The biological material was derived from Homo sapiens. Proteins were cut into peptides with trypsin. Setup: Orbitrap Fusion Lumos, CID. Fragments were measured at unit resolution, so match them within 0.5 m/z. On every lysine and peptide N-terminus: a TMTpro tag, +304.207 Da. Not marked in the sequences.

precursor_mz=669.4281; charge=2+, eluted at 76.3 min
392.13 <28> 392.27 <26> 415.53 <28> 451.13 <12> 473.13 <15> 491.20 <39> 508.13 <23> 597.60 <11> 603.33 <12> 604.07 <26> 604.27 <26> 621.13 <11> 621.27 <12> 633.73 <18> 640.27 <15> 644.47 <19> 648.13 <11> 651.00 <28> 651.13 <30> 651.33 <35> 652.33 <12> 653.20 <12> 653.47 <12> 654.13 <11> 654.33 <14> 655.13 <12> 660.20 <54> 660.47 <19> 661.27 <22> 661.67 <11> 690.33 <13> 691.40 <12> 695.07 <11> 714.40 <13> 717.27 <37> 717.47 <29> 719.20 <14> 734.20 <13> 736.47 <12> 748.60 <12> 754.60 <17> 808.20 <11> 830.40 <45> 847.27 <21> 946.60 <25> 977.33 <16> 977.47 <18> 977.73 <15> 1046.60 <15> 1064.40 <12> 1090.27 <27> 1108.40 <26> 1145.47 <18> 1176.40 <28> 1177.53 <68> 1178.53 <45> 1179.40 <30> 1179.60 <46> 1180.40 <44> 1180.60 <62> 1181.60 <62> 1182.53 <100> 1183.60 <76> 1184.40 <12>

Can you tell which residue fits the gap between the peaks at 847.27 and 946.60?
Measured gap 99.33 versus residue mass 99.07: a match to valine (V).

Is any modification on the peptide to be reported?
No.

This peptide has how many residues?
It contains 9 residues.

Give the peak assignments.
392.13: b1; 473.13: b2-H2O; 491.20: b2; 508.13: y4; 604.27: b3; 621.27: y5; 660.20: p-H2O²⁺; 717.27: b4; 734.20: y6; 830.40: b5; 847.27: y7; 946.60: y8; 977.47: b6; 1046.60: b7-H2O; 1064.40: b7

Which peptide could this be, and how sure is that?
1. SVILIFSVR, near certain

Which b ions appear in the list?
b1, b2, b3, b4, b5, b6 and b7.

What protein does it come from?
YTH domain-containing protein 1 (YTHDC1, Q96MU7), residues 396 to 404.